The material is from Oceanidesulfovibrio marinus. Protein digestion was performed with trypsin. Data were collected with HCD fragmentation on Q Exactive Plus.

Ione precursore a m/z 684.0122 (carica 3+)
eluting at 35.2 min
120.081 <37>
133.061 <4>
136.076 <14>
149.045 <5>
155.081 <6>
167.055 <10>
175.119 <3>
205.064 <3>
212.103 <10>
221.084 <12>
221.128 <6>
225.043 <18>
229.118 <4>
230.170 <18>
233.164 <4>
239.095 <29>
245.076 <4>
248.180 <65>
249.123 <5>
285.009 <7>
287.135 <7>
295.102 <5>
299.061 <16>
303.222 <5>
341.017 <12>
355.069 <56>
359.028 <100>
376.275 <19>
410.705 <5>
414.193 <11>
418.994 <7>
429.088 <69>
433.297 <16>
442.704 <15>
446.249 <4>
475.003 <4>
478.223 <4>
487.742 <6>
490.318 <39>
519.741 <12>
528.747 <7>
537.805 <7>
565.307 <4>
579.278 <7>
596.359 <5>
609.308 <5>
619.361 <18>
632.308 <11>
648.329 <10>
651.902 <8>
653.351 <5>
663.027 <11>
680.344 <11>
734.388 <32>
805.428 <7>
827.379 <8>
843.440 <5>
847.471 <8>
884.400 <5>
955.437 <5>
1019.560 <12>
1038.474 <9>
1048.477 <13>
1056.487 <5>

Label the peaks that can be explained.
m/z 376.28: y1
m/z 433.30: y2
m/z 490.32: y3
m/z 619.36: y4
m/z 734.39: y5
m/z 847.47: y6
m/z 609.31: b3
m/z 680.34: b4
m/z 827.38: b5
m/z 884.40: b6
m/z 955.44: b7
m/z 1056.49: b8
m/z 1038.47: b8-18
m/z 120.08: imm. F
m/z 136.08: imm. Y
m/z 230.17: intact tag

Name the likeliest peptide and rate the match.
(tmt)-YSEAM(ox)GATFLDEGGK(tmt) (0.99)

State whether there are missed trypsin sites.
No missed cleavages.

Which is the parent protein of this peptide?
Proline--tRNA ligase (proS, A0A6P1ZGF5), residues 419 to 433.

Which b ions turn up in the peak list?
b3, b4, b5, b6, b7 and b8.

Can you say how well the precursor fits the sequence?
With a calculated m/z of 684.0116, the error comes to +0.8 ppm.